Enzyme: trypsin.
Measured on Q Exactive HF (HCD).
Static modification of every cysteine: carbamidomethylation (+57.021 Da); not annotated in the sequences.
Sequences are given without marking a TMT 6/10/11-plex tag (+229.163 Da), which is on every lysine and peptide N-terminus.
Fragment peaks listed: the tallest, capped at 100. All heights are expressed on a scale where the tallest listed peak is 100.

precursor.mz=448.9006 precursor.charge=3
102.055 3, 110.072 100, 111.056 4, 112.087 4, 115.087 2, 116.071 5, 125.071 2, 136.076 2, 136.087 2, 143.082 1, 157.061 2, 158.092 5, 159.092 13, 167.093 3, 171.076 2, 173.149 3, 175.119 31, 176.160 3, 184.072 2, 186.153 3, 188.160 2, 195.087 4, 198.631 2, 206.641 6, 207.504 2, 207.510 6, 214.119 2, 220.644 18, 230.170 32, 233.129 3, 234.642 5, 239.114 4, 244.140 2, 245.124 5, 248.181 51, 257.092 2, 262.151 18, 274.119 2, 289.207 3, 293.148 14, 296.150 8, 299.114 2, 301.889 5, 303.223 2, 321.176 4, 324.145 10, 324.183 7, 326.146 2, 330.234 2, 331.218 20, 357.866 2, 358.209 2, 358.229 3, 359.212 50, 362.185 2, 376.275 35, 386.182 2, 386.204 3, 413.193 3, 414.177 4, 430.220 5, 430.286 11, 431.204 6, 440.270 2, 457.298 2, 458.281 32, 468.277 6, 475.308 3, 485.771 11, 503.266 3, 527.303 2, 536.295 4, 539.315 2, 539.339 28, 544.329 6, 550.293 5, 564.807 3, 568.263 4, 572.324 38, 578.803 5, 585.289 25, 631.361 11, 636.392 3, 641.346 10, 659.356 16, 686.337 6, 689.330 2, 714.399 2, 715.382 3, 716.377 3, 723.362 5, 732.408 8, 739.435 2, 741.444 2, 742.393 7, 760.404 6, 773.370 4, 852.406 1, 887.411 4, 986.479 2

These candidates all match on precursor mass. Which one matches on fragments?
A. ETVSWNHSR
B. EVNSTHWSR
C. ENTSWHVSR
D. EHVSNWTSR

B: EVNSTHWSR.

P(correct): 0.99
Peak annotations:
imm H 110.072
b1+ 359.212
b3+ 572.324
b2+ 458.281
cleaved tag 230.170
y1+ 175.119
y4+ 585.289
a1+ 331.218
y2+ 262.151
b4+ 659.356
y4++ 293.148
imm W 159.092
a2+ 430.286
a4+ 631.361
internal HW 324.145
b4-H2O+ 641.346
a5+ 732.408
internal HW-CO 296.150
b5-H2O+ 742.393
y5+ 686.337
y3-NH3+ 431.204
a3+ 544.329
b5+ 760.404
y1-NH3+ 158.092
y3-H2O+ 430.220
y2-NH3+ 245.124
y6+ 773.370
y4-NH3+ 568.263
internal TH 239.114
imm R-NH3 112.087
y7+ 887.411
imm E 102.055
internal WS 274.119
internal VN 214.119
y8+ 986.479
b2-H2O+ 440.270
internal STH 326.146
y2-H2O+ 244.140